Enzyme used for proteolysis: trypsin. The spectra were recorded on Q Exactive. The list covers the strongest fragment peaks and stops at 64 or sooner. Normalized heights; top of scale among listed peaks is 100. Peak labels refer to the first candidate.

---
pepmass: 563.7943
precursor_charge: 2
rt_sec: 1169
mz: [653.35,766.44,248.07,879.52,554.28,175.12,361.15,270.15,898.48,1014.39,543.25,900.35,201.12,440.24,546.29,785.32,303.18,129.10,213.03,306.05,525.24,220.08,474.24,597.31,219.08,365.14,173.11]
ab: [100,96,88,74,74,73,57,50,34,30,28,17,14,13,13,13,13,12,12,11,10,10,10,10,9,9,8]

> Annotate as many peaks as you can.
175.12 → y1
303.18 → y2
440.24 → y3
554.28 → y4
653.35 → y5
766.44 → y6
879.52 → y7
248.07 → b2
361.15 → b3
474.24 → b4
220.08 → a2

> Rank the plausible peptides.
SC(+57.02)LLVNHQR
Assignment confidence: 0.99

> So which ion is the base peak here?
m/z 653.35: y5, the last 5 residues (VNHQR), charge 1+.

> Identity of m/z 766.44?
m/z 766.44 is identified as y6, representing the last 6 residues (LVNHQR), charge 1+.